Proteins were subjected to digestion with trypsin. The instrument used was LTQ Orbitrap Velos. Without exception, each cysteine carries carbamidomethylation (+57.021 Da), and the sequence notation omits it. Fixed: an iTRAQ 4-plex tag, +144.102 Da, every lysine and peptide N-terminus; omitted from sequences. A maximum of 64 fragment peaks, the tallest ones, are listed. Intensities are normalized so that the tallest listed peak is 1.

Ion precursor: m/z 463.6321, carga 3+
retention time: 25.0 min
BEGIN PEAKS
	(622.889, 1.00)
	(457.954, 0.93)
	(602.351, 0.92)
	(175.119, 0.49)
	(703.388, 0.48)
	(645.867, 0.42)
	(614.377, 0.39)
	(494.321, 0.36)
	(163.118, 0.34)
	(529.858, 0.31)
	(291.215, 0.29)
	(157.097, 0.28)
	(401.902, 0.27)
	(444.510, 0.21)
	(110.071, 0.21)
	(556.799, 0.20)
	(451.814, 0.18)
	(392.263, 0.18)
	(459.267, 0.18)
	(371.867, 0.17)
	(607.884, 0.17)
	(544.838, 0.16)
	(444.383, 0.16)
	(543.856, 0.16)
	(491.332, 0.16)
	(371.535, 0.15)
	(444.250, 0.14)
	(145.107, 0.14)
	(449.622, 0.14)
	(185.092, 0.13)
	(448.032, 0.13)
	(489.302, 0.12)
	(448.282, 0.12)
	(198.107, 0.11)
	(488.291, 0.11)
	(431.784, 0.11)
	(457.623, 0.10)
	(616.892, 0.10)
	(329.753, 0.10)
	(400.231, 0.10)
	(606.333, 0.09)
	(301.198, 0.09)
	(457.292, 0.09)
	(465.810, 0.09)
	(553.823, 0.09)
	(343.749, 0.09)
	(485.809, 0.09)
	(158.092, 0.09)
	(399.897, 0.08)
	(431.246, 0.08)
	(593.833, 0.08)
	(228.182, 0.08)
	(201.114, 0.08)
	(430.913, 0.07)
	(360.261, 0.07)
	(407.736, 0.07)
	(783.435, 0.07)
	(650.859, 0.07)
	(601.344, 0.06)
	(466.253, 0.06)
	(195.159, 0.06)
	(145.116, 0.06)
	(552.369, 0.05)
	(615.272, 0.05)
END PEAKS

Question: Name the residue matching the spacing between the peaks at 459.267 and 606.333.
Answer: Measured gap 147.066 versus residue mass 147.068: a match to phenylalanine (F).

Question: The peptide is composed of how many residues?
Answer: It has 9 residues.

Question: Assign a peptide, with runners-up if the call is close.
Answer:
* RLKPFGVQR | near certain

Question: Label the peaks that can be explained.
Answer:
  175.119 y1
  459.267 y4
  606.333 y5
  703.388 y6
  488.291 y7^2
  544.838 y8^2
  343.749 b3^2
  465.810 b5^2
  494.321 b6^2
  543.856 b7^2
  607.884 b8^2
  158.092 y1-17
  457.292 b5-17^2
  485.809 b6-17^2
  457.623 prec-18^3
  457.954 prec-17^3
  145.107 whole tag

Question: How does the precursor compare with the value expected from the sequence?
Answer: The calculated value is m/z 463.6291, and the resulting error is +6.4 ppm.

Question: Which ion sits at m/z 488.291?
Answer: The ion y7^2 accounts for m/z 488.291: the last 7 residues (KPFGVQR), charge 2+.

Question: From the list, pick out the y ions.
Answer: y1, y4, y5, y6, y7 and y8.

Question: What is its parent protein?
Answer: Glyoxylate reductase/hydroxypyruvate reductase (GRHPR, Q9UBQ7), residues 171 to 179.